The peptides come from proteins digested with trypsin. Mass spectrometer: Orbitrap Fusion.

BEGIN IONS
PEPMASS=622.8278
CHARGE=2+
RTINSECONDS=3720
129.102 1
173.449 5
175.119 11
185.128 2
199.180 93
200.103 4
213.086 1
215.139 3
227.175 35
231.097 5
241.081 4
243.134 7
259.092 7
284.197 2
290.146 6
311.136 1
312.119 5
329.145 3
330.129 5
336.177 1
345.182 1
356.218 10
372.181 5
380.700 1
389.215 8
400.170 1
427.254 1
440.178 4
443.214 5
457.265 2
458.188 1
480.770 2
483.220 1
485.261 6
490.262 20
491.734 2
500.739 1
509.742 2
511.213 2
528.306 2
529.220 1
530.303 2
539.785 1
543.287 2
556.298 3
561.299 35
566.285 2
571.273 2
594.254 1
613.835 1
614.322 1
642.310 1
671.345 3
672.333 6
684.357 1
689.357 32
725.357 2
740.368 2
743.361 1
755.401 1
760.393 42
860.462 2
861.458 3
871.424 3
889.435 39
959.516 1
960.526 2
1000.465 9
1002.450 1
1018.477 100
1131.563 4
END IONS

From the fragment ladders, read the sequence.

With m/z 622.8278 and charge 2+, the precursor has a neutral mass of 1243.641 Da.

y ions read from the C-terminal end; the starting point is water plus a proton (19.018):
y1 175.119: +156.101 = R
y2 290.146: +115.027 = D
y3 389.215: +99.069 = V
y4 490.262: +101.047 = T
y5 561.299: +71.037 = A
y6 689.357: +128.058 = Q
y7 760.393: +71.036 = A
y8 889.435: +129.042 = E
y9 1018.477: +129.042 = E
y10 1131.563: +113.086 = L/I
Mass difference, last y ion to MH+: 113.09 = L/I

b series from the N-terminal end, starting value H+ (1.007):
b2 227.175: +226.168 = possibly L/I + L/I
b3 356.218: +129.043 = E
b4 485.261: +129.043 = E
b5 556.298: +71.037 = A
b6 684.357: +128.059 = Q

LIEEAQATVDR is the matched peptide, and its calculated mass is 1243.641 Da. Note that the steps do not separate L from I.

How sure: almost certain, 99%
What each peak is: 175.119 is y1 | 199.180 is a2 | 200.103 is AQ internal | 215.139 is IE-CO internal | 227.175 is b2 | 231.097 is EE-CO internal | 241.081 is EE-H2O internal | 243.134 is IE internal | 259.092 is EE internal | 290.146 is y2 | 311.136 is EAQ-H2O internal | 312.119 is EEA-H2O internal | 329.145 is EAQ internal | 330.129 is EEA internal | 336.177 is y6-H2O^2+ | 345.182 is y6^2+ | 356.218 is b3 | 380.700 is y7^2+ | 389.215 is y3 | 443.214 is IEEA internal | 457.265 is a4 | 458.188 is EEAQ internal | 485.261 is b4 | 490.262 is y4 | 500.739 is y9-H2O^2+ | 509.742 is y9^2+ | 528.306 is a5 | 543.287 is y5-H2O | 556.298 is b5 | 561.299 is y5 | 566.285 is y10^2+ | 671.345 is y6-H2O | 672.333 is y6-NH3 | 684.357 is b6 | 689.357 is y6 | 743.361 is y7-NH3 | 760.393 is y7 | 871.424 is y8-H2O | 889.435 is y8 | 1000.465 is y9-H2O | 1018.477 is y9 | 1131.563 is y10